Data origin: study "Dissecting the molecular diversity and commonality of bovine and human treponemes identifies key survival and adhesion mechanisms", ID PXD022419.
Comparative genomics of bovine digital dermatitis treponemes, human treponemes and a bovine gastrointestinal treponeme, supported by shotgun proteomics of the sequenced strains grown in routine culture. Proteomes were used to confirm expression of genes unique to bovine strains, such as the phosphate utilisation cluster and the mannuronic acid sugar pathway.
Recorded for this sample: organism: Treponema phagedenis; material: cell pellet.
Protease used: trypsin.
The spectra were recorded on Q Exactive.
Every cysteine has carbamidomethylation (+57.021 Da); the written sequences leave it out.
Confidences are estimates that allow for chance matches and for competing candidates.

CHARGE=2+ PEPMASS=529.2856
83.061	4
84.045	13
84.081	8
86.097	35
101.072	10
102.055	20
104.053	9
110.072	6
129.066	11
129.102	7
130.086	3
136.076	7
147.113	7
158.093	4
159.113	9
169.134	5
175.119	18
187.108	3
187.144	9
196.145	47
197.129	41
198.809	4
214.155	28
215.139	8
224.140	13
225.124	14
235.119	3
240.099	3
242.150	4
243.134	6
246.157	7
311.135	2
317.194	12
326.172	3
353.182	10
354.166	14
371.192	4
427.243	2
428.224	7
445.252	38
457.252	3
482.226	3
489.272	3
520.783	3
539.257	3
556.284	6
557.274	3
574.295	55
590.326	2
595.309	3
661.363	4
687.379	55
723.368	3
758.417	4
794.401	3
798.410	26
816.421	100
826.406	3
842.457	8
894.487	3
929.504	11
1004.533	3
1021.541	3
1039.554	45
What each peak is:
175.119,y1 +R
246.157,y2 +A
317.194,y3 +A
445.252,y4 +Q
574.295,y5 +E
687.379,y6 +L
816.421,y7 +E
929.504,y8 +I
242.150,b2 +QI
371.192,b3 +E
158.093,y1-NH3
427.243,y4-H2O
428.224,y4-NH3
556.284,y5-H2O
557.274,y5-NH3
798.410,y7-H2O
224.140,b2-H2O
225.124,b2-NH3
353.182,b3-H2O
354.166,b3-NH3
595.309,b5-H2O
723.368,b6-H2O
794.401,b7-H2O
101.072,a1
214.155,a2
215.139,int(IE-CO)
243.134,int(IE)
84.045,immonium E-H2O
86.097,immonium L/I
102.055,immonium E
Ranked matches:
1. QIELEQAAR: 99%
Mods: none; Theoretical neutral mass: 1056.5564 Da; Mass error: +0.3 ppm; Intensity explained: 66%; Cleavages seen: 8 of 8; Protein: Helix-turn-helix domain-containing protein (FUT82_16235, A0A0B7H1F1); Position in protein: 16-24; Order not fixed by the main ion series: none